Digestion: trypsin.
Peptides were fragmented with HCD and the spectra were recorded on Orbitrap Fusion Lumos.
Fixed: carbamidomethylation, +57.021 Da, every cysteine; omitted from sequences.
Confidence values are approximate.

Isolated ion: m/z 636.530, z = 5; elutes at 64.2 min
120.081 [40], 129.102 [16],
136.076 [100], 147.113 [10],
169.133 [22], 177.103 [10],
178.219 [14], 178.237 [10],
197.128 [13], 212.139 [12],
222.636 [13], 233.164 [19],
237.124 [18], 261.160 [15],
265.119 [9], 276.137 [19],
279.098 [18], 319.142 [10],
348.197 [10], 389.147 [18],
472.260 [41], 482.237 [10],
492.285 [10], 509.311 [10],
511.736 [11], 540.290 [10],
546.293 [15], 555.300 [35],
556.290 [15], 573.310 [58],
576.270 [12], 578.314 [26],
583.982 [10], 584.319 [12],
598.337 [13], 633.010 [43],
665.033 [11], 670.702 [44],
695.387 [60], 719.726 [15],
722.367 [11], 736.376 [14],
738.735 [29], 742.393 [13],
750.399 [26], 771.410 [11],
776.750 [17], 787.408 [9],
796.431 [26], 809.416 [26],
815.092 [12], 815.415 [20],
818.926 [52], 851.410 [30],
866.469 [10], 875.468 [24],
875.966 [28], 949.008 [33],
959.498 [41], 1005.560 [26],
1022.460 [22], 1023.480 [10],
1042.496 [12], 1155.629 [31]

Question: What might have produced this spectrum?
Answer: KM[Oxidation]PVTYDNGFLFIHTDKPVYTPHQSVK
How sure: almost certain

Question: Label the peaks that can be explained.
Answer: 120.081: imm F | 129.102: y1-H2O | 136.076: imm Y | 147.113: y1 | 169.133: int PV-CO | 197.128: int PV | 212.139: b2-CH4SO | 233.164: int FL-CO | 237.124: int TY-CO | 261.160: int FL | 265.119: int TY | 276.137: b2 | 279.098: int YD | 319.142: int NGF | 348.197: y6^2+ | 472.260: b4 | 482.237: int HTDK | 509.311: b5-CH4SO | 511.736: b9^2+ | 546.293: y14^3+ | 555.300: b5-H2O | 556.290: b5-NH3 | 573.310: b5 | 576.270: b10-H2O^2+ | 578.314: y10^2+ | 583.982: y15^3+ | 584.319: y15^3+ 13C | 598.337: y5 | 633.010: y16^3+ | 670.702: y17^3+ | 695.387: y6 | 719.726: y18^3+ | 736.376: b6 | 738.735: y19^3+ | 750.399: y13^2+ | 776.750: y20^3+ | 787.408: b7-CH4SO | 796.431: y7 | 815.092: y21^3+ | 818.926: y14^2+ | 851.410: b7 | 866.469: y15-H2O^2+ | 875.468: y15^2+ | 875.966: y15^2+ 13C | 949.008: y16^2+ | 959.498: y8 | 1005.560: y17^2+ | 1022.460: b9 | 1155.629: y10

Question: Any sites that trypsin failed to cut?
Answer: It contains 1, located after K1.

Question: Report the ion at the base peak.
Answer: The peak at m/z 136.076 is imm Y: the immonium ion of tyrosine.

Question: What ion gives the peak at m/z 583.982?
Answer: m/z 583.982 corresponds to y15^3+, i.e. the last 15 residues (IHTDKPVYTPHQSVK), charge 3+.

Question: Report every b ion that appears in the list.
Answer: b2, b4, b5, b6, b7 and b9.